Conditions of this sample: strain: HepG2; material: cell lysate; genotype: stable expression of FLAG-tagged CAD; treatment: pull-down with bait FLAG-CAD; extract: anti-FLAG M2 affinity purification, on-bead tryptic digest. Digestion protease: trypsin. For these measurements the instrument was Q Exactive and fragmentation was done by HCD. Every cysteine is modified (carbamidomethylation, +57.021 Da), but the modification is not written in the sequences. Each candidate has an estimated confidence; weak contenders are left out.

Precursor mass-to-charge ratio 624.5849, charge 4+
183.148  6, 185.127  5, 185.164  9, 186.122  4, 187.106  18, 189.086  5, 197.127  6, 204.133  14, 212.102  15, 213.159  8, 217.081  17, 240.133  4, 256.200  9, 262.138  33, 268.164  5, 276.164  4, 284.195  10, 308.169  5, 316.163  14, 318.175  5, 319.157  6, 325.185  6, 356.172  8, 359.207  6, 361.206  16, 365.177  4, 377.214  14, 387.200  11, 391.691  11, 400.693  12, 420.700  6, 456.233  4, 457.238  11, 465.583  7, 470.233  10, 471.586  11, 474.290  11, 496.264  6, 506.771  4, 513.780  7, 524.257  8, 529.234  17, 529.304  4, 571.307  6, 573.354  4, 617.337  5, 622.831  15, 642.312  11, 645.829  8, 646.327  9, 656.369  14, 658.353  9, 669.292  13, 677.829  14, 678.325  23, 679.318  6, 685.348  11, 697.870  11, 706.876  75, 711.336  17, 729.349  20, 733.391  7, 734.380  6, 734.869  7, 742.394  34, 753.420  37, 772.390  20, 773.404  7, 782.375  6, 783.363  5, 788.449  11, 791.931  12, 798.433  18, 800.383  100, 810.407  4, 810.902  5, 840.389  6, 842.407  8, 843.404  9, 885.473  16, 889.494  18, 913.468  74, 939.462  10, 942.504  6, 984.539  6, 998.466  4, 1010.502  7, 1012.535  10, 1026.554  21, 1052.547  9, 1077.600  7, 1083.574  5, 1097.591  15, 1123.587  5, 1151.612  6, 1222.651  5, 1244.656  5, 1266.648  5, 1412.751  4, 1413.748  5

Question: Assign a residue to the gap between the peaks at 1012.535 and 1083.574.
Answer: A residue mass of 71.037, that of alanine (A), matches the observed gap of 71.039.

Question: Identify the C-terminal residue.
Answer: Lysine, written K.

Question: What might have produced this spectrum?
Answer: NREELSALVAPAFAHTSQVLVDK (0.99)

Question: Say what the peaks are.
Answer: 185.127 (internal-AL), 185.164 (internal-LV-CO), 189.086 (internal-TS), 213.159 (internal-LV), 240.133 (internal-APA), 262.138 (y2), 268.164 (internal-VAP), 284.195 (internal-ALV), 316.163 (internal-PAF), 356.172 (b6-H2O++), 361.206 (y3), 365.177 (b6++), 387.200 (internal-APAF), 391.691 (b7-H2O++), 400.693 (b7++), 457.238 (b8++), 471.586 (y13+++), 474.290 (y4), 506.771 (b9++), 513.780 (y9++), 524.257 (internal-PAFAH), 529.234 (b4), 573.354 (y5), 622.831 (y11++), 642.312 (b5), 656.369 (y19+++), 658.353 (y12++), 697.870 (y13-H2O++), 706.876 (y13++), 711.336 (b6-H2O), 729.349 (b6), 733.391 (y14-H2O++), 742.394 (y14++), 772.390 (a7), 782.375 (b7-H2O), 783.363 (b7-NH3), 788.449 (y7), 791.931 (y15++), 800.383 (b7), 885.473 (a8), 889.494 (y8), 913.468 (b8), 984.539 (a9), 1012.535 (b9), 1026.554 (y9), 1083.574 (b10), 1097.591 (y10), 1244.656 (y11), 1412.751 (y13), 1413.748 (y13 isotope)

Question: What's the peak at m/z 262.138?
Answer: m/z 262.138 is assigned as y2, that is, the last 2 residues (DK), charge 1+.

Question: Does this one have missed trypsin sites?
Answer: Number missed: 1, directly after R2.

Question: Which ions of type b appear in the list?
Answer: b4, b5, b6, b7, b8, b9 and b10.

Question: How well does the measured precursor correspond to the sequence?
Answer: Calculated m/z 624.5868 implies an error of -3.0 ppm.